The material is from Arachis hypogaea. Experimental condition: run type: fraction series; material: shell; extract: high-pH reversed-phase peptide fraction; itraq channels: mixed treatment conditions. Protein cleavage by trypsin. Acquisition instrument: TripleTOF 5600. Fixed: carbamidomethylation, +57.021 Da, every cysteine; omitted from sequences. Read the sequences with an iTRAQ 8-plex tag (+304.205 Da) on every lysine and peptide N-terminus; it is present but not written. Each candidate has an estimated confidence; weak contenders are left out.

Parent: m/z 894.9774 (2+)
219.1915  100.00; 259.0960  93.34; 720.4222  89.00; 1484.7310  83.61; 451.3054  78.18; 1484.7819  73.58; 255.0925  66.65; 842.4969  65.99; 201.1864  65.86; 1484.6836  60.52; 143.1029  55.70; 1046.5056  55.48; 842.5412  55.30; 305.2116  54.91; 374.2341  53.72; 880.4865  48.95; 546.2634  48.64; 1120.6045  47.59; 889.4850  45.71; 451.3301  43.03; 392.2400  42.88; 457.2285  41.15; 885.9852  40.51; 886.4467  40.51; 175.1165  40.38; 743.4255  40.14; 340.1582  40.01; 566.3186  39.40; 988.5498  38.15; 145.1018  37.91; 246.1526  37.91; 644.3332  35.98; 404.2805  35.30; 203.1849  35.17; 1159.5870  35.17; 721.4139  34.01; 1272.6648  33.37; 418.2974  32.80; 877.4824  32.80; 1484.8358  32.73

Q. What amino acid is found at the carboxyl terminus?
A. Arginine (R).

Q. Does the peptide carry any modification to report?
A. No, none to report.

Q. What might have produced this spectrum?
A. SNYYDVLLAAEAR
Confidence: confident

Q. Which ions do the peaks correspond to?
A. y1 = 175.1165, y2 = 246.1526, tag ion = 305.2116, b1 = 392.2400, y7 = 743.4255, y8 = 842.4969, parent-NH3++ = 886.4467, b6 = 1046.5056, y10 = 1120.6045, b7 = 1159.5870, b8 = 1272.6648